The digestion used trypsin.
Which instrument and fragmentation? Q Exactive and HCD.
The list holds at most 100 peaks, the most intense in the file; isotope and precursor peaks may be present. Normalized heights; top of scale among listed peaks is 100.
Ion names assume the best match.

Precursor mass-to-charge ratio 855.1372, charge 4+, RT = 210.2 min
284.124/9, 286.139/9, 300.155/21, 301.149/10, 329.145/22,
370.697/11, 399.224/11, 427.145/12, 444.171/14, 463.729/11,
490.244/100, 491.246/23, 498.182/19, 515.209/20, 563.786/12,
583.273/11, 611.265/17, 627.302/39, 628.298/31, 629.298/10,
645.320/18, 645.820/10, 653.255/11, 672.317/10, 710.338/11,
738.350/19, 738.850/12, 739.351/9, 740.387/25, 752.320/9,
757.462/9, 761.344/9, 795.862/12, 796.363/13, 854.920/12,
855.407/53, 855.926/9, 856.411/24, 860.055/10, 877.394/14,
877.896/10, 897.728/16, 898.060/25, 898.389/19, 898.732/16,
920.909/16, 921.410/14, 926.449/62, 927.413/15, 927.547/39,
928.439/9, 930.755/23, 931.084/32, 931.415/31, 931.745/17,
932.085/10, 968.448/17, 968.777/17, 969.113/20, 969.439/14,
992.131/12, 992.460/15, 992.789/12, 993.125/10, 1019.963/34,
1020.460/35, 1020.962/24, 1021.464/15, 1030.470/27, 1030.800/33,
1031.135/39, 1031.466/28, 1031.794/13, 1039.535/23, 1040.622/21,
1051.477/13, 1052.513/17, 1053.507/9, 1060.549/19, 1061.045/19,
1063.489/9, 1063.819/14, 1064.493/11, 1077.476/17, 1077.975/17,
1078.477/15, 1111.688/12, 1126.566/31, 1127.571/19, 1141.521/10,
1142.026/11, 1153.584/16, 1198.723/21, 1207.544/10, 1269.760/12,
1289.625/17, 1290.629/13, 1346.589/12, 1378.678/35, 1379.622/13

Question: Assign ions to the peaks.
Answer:
490.244 → y4
627.302 → y5 +H
740.387 → y6 +L
370.697 → y6 2+
926.449 → y8 +AD
463.729 → y8 2+
1039.535 → y9 +I
1126.566 → y10 +S
563.786 → y10 2+
1289.625 → y11 +Y
645.320 → y11 2+
738.350 → y13 2+ +GE
795.862 → y14 2+ +D
877.394 → y15 2+ +Y
920.909 → y16 2+ +S
1019.963 → y18 2+ +PT
1077.476 → y19 2+ +D
1141.521 → y20 2+ +K
761.344 → y20 3+
897.728 → y23 3+ +DYM
930.755 → y24 3+ +V
968.448 → y25 3+ +L
992.131 → y26 3+ +A
1030.470 → y27 3+ +D
1063.489 → y28 3+ +V
329.145 → b3 +DNV
444.171 → b4 +D
515.209 → b5 +A
1379.622 → b12
427.145 → b4-NH3
498.182 → b5-NH3
611.265 → b6-NH3
710.338 → b7-NH3
301.149 → a3
286.139 → int(VDA)
300.155 → int(DAL)
399.224 → int(VDAL)
491.246 → int(LVDY)
645.820 → y11 2+ isotope
738.850 → y13 2+ isotope
739.351 → y13 2+ 2nd isotope
796.363 → y14 2+ isotope
877.896 → y15 2+ isotope
898.060 → y23 3+ isotope
898.389 → y23 3+ 2nd isotope
898.732 → y23 3+ 3rd isotope
921.410 → y16 2+ isotope
931.084 → y24 3+ isotope
931.415 → y24 3+ 2nd isotope
931.745 → y24 3+ 3rd isotope
968.777 → y25 3+ isotope
969.113 → y25 3+ 2nd isotope
969.439 → y25 3+ 3rd isotope
992.460 → y26 3+ isotope
992.789 → y26 3+ 2nd isotope
993.125 → y26 3+ 3rd isotope
1020.460 → y18 2+ isotope
1020.962 → y18 2+ 2nd isotope
1021.464 → y18 2+ 3rd isotope
1030.800 → y27 3+ isotope
1031.135 → y27 3+ 2nd isotope
1031.466 → y27 3+ 3rd isotope
1063.819 → y28 3+ isotope
1077.975 → y19 2+ isotope
1078.477 → y19 2+ 2nd isotope
1127.571 → y10 isotope
1142.026 → y20 2+ isotope
1290.629 → y11 isotope

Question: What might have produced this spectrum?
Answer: DNVDALVDYMKDPTSYDGEYSIADLHPSMR 98%